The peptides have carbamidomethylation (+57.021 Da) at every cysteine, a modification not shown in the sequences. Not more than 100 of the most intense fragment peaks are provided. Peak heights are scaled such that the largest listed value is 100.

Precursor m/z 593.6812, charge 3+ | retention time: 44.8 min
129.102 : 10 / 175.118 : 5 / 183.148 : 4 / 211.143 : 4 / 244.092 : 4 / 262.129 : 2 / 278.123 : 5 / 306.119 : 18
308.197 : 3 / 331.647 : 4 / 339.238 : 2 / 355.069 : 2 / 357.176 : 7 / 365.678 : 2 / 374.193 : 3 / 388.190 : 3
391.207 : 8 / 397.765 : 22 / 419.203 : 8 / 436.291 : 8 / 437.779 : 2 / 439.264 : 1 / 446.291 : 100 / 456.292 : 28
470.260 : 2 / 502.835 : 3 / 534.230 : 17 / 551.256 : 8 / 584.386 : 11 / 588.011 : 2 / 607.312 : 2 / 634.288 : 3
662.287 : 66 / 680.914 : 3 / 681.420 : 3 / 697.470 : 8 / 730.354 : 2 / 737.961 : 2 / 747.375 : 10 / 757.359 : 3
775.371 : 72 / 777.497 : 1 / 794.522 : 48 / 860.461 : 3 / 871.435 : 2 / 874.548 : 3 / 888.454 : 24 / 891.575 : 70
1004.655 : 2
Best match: [Gln->pyro-Glu]-QGHLDQLLPPLKPLAR
Match probability: 99%
Modified residues: cyclisation to pyroglutamate on the N-terminus; Calculated mass: 1778.0203 Da; Share of listed intensity explained: 95%; Observed mass: 1778.022 Da
Fragment assignments: 175.118: y1 | 183.148: int. LP-CO | 211.143: int. LP | 244.092: int. DQ | 278.123: a3 | 306.119: b3 | 308.197: int. LPP | 331.647: b6^2 | 339.238: int. PLK | 357.176: int. LDQ | 388.190: b7^2 | 391.207: a4 | 397.765: y7^2 | 419.203: b4 | 436.291: int. PPLK | 437.779: y8-NH3^2 | 439.264: y4-NH3 | 446.291: y8^2 | 456.292: y4 | 470.260: int. LDQL | 502.835: y9^2 | 534.230: b5 | 584.386: y5 | 634.288: a6 | 662.287: b6 | 680.914: y12^2 | 681.420: y12^2 M+1 | 697.470: y6 | 747.375: a7 | 757.359: b7-H2O | 775.371: b7 | 777.497: y7-NH3 | 794.522: y7 | 860.461: a8 | 871.435: b8-NH3 | 874.548: y8-NH3 | 888.454: b8 | 891.575: y8 | 1004.655: y9

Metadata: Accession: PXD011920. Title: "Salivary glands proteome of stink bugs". Cleavage enzyme: trypsin. The experiment used Q Exactive Plus as its mass spectrometer.